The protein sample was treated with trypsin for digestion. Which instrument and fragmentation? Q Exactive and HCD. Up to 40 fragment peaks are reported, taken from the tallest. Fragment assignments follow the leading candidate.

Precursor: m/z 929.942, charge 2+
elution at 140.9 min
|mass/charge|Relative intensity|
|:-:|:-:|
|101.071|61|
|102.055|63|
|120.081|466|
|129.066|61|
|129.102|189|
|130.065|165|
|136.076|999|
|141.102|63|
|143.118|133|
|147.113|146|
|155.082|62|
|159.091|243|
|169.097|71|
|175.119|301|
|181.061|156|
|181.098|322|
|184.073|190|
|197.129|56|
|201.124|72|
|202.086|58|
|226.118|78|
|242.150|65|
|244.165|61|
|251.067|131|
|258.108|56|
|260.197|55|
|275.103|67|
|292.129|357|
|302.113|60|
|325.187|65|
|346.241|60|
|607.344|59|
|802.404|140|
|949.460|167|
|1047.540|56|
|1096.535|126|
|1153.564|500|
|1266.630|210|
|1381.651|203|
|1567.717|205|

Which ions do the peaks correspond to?
175.119 = y1, 802.404 = y6, 949.460 = y7, 1096.535 = y8, 1153.564 = y9, 1266.630 = y10, 1381.651 = y11, 292.129 = b2, 275.103 = b2-NH3, 258.108 = QE internal, 302.113 = WD internal, 101.071 = imm. Q, 102.055 = imm. E, 120.081 = imm. F, 136.076 = imm. Y, 159.091 = imm. W

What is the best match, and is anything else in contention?
1) YQWDLGFFQQEIER	99%

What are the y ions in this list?
y1, y6, y7, y8, y9, y10 and y11.